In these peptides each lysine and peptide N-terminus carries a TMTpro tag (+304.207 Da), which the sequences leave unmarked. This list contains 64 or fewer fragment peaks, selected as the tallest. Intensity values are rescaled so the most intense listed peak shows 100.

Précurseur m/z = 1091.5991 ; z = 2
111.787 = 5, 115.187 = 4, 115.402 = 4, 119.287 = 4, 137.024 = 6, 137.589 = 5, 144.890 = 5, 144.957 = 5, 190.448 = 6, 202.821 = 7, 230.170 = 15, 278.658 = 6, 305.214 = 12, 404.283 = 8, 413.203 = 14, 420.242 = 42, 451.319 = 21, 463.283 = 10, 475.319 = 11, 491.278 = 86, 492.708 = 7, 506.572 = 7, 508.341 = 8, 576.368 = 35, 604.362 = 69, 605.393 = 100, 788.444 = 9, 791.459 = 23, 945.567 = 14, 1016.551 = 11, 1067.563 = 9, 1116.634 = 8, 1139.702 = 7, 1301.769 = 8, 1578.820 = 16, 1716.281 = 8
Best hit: DAIPSVEVFEGEPGK (almost certain)
PTMs: only the fixed ones; Chemical formula: C86[13C]14H158N18[15N]4O31; Precursor error: +1.0 ppm; Intensity explained: 76%; Species: Mus musculus; Observed mass: 2181.184 Da
Fragment assignments:
305.214: intact tag
413.203: int(PSVE)
420.242: b1
451.319: y1
463.283: a2
491.278: b2
508.341: y2
576.368: a3
604.362: b3
605.393: y3
788.444: b5
791.459: y5
1016.551: b7
1067.563: y7
1578.820: y12

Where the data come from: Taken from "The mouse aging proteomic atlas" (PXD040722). The biological source of the sample is Mus musculus. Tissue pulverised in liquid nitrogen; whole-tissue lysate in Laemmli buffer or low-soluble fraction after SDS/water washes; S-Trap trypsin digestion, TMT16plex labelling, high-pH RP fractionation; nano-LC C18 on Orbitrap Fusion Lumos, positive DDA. Experimental condition: strain: C57BL/6J; genotype: wild type; mixed in run: ages 6, 15, 24 and 30 months. Proteins were subjected to digestion with trypsin. The measurements were made on Orbitrap Fusion Lumos.